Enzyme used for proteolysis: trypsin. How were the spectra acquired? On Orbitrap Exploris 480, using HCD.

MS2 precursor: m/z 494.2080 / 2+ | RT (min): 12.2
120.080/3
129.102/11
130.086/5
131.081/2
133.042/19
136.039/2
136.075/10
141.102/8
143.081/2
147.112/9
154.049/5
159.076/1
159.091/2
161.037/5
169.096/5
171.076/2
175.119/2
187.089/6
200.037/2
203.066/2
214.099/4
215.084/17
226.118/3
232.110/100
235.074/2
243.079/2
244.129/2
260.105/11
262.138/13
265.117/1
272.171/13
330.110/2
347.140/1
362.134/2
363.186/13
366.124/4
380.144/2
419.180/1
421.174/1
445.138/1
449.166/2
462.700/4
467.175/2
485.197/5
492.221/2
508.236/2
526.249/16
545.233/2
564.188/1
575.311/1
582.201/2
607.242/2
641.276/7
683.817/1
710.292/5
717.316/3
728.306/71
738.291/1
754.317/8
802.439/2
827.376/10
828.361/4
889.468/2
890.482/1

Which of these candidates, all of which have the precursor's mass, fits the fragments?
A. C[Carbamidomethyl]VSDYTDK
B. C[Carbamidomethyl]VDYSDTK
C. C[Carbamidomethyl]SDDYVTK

(A)
b and y ions matched: 9 for A, 5 for B and 2 for C.

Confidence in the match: 0.99
Peak labels:
| m/z | ion |
|---|---|
| 129.102 | y1-H2O |
| 130.086 | y1-NH3 |
| 133.042 | a1 |
| 136.075 | imm(Y) |
| 147.112 | y1 |
| 203.066 | int(SD) |
| 232.110 | a2 |
| 244.129 | y2-H2O |
| 260.105 | b2 |
| 262.138 | y2 |
| 265.117 | int(YT) |
| 347.140 | b3 |
| 362.134 | int(DYT-H2O) |
| 363.186 | y3 |
| 380.144 | int(DYT) |
| 467.175 | int(SDYT) |
| 485.197 | prec-H2O^2+ |
| 508.236 | y4-H2O |
| 526.249 | y4 |
| 641.276 | y5 |
| 710.292 | y6-H2O |
| 728.306 | y6 |
| 827.376 | y7 |